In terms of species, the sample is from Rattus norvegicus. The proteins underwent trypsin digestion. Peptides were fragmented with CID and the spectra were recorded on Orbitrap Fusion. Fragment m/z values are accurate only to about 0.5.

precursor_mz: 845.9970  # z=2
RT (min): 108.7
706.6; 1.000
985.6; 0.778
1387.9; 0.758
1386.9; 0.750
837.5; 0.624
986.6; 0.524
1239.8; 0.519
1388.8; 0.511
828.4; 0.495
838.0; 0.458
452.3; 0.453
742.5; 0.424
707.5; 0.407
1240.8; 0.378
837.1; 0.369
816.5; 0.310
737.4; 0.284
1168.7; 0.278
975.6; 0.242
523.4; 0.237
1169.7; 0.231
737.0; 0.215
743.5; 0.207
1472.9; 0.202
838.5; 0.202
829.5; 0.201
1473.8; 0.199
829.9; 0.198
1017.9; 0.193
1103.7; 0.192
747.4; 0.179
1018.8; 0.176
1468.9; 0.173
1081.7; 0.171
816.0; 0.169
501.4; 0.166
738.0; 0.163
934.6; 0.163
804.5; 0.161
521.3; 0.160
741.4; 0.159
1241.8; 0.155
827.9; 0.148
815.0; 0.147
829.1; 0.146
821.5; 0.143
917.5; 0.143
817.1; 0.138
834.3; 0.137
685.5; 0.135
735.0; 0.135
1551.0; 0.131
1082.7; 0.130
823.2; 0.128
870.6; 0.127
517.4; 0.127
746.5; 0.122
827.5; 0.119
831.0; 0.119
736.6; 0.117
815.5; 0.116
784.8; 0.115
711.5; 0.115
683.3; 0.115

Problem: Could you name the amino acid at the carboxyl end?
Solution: Arginine [R].

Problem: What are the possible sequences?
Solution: [iTRAQ8plex]-FASFIDK[iTRAQ8plex]VR
ID confidence: high, 99%
Other possibilities: none

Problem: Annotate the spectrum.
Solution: 452.3 is b1 | 523.4 is b2 | 706.6 is y3 | 707.5 is y3 iso1 | 821.5 is y4 | 837.1 is p-H2O^2+ | 870.6 is b5 | 934.6 is y5 | 985.6 is b6 | 986.6 is b6 iso1 | 1081.7 is y6 | 1082.7 is y6 iso1 | 1168.7 is y7 | 1169.7 is y7 iso1 | 1239.8 is y8 | 1240.8 is y8 iso1

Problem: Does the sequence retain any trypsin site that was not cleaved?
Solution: Cleavage was missed after K7, for a total of 1.

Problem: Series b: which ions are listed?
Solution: b1, b2, b5 and b6.

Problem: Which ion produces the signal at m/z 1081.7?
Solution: That's y6 at m/z 1081.7, in other words the last 6 residues (FIDKVR), charge 1+.